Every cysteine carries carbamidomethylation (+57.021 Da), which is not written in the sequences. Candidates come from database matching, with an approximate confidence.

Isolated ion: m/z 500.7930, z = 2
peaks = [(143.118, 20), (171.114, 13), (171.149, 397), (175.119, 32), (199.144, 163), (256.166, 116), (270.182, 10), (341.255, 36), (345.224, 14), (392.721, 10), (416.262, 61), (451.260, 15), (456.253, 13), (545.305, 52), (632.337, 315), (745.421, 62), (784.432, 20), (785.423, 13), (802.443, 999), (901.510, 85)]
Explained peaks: 175.119 is y1 +R, 345.224 is y3 +AV, 416.262 is y4 +A, 545.305 is y5 +E, 632.337 is y6 +S, 745.421 is y7 +L, 802.443 is y8 +G, 901.510 is y9 +V, 451.260 is y9++, 199.144 is b2 +VV, 256.166 is b3 +G, 784.432 is y8-H2O, 785.423 is y8-NH3, 392.721 is y8-H2O++, 171.149 is a2, 143.118 is internal GL-CO, 171.114 is internal GL, 270.182 is internal VGL
Likeliest peptide: VVGLSEAAVR, 99%
Chemical formula: C43H77N13O14
Calculated monoisotopic mass: 999.5713 Da
Matched intensity: 98%
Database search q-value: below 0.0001
Protein: Regulatory protein AsnC (asnC, A0A0D8FZ08)
Location: 63-72
Species: Ferrimicrobium acidiphilum
Neutral mass: 999.571 Da

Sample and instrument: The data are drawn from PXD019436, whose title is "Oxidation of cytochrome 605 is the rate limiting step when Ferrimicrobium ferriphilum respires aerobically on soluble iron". The material is from Ferrimicrobium acidiphilum DSM 19497. Conditions of this sample: strain: DSM 19497; material: cells. Proteins were cut into peptides with trypsin. Instrument = Orbitrap Fusion; fragmentation = HCD.